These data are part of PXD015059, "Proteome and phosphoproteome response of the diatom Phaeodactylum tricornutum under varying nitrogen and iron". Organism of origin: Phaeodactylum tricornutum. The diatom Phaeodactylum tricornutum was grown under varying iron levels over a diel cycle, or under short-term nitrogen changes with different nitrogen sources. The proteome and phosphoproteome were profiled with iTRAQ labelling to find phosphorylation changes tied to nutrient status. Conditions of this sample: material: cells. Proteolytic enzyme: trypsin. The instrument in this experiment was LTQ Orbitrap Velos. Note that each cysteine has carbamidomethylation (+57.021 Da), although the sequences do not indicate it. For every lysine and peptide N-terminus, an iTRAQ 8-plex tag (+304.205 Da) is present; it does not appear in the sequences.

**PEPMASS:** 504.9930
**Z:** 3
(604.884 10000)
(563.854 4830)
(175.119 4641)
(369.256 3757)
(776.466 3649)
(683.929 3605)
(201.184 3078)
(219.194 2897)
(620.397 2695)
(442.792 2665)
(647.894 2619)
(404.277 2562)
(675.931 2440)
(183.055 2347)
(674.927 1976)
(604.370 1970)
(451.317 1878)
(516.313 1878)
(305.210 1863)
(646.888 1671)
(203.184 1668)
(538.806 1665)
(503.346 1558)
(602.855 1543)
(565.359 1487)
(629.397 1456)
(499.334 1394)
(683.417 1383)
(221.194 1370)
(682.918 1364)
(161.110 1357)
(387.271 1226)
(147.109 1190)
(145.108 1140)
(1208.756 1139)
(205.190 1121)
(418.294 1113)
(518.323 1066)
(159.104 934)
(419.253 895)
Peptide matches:
1) KFIELVR - 99%
Mods: only the fixed ones; Calculated mass: 1511.9649 Da; Precursor error: -5.1 ppm; Intensity explained: 34%; Bond coverage: 6 of 6; Neutral mass: 1511.957 Da; Stretches of unproven order: none
Fragment ions: 175.119 (y(1)), 305.210 (tag ion), 369.256 (b(1)++), 387.271 (y(3)), 442.792 (b(2)++), 499.334 (b(3)++), 516.313 (y(4)), 563.854 (b(4)++), 620.397 (b(5)++), 629.397 (y(5)), 776.466 (y(6))